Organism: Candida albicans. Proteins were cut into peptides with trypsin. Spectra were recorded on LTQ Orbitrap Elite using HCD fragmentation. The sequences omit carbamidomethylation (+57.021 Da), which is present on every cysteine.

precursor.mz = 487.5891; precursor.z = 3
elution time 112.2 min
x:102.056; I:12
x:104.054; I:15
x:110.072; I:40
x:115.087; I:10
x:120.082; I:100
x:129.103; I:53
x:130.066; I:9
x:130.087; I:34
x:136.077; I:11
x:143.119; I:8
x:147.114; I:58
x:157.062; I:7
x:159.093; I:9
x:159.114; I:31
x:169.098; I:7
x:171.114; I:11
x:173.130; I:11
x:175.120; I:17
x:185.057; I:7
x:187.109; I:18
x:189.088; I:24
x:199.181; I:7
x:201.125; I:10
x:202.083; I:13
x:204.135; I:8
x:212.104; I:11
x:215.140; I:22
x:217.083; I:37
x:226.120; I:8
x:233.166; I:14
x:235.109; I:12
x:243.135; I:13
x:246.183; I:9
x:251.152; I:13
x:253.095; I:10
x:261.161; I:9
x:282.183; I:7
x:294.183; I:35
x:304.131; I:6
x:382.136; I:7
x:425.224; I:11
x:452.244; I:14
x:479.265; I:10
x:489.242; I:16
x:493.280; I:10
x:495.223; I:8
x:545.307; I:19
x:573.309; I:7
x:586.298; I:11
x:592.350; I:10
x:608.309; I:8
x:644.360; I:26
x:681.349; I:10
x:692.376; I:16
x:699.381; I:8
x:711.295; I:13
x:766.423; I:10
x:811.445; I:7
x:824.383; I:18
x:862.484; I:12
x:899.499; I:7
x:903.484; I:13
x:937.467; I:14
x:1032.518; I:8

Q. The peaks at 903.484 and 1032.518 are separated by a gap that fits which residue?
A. Difference 129.034, in line with glutamate (E) (residue mass 129.043).

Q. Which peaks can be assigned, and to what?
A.
| m/z | ion |
|---|---|
| 102.056 | Imm-E |
| 104.054 | Imm-M |
| 110.072 | Imm-H |
| 120.082 | Imm-F |
| 129.103 | y1-H2O |
| 130.087 | y1-NH3 |
| 147.114 | y1 |
| 159.114 | a2 |
| 169.098 | b2-H2O |
| 187.109 | b2 |
| 189.088 | internal SE-CO |
| 215.140 | internal EL-CO |
| 217.083 | internal SE |
| 243.135 | internal EL |
| 253.095 | internal HD |
| 294.183 | y2 |
| 382.136 | internal EHD |
| 425.224 | y3 |
| 452.244 | y7^2 |
| 479.265 | internal HDLL |
| 495.223 | internal LEHD |
| 573.309 | y9^2 |
| 681.349 | y11^2 |
| 766.423 | y6 |
| 903.484 | y7 |
| 1032.518 | y8 |

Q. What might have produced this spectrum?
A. VSELEHDLLMFK (99%)

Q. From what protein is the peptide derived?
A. Sla2p (SLA2, A0A1D8PRF5), residues 386 to 397.

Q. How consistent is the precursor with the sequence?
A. The m/z calculates to 487.5866, so the error is +5.0 ppm.